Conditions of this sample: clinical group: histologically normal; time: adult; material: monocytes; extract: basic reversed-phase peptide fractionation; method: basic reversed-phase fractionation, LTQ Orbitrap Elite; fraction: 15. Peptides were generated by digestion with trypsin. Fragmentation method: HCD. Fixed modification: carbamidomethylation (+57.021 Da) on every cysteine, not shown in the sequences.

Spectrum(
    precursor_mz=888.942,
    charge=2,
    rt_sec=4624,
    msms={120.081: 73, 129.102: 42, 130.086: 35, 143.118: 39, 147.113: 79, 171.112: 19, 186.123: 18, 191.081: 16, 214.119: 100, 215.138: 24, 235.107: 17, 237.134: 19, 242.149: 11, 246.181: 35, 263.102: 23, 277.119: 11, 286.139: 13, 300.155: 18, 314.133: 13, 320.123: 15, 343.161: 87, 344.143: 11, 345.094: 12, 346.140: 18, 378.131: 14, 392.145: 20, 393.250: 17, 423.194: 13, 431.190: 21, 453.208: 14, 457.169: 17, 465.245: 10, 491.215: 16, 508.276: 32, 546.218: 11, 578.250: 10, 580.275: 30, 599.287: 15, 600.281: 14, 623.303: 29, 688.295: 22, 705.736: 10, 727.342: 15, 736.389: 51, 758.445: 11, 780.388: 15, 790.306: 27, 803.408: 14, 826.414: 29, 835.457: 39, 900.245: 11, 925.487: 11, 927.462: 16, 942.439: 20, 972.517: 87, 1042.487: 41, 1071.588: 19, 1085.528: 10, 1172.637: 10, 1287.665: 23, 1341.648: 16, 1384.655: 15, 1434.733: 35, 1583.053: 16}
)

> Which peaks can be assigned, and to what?
y1 +K 147.113
y2 +V 246.181
y3 +F 393.250
y4 +D 508.276
y5 +D 623.303
y6 +L 736.389
y7 +V 835.457
y8 +H 972.517
y9 +V 1071.588
y10 +T 1172.637
y11 +D 1287.665
y12 +F 1434.733
b2 +(+43.01)-GL 214.119
b3 +E 343.161
b8 942.439
b12 1384.655
y1-H2O 129.102
y1-NH3 130.086
b6-H2O 688.295
a2 186.123
int. FD-CO 235.107
int. VH 237.134
int. FD 263.102
int. EF 277.119
int. LDD 344.143
int. DDF 378.131
int. EFD 392.145
int. DTVH 453.208
int. HVLD 465.245
int. LDDF 491.215
imm F 120.081

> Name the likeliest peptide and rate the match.
(+43.01)-GLEFDTVHVLDDFVK, probability 0.99

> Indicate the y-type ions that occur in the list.
y1, y2, y3, y4, y5, y6, y7, y8, y9, y10, y11 and y12.

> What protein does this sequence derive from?
F-box DNA helicase 1 (FBH1, Q8NFZ0), residues 877 to 891.

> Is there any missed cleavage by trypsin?
Count: 0.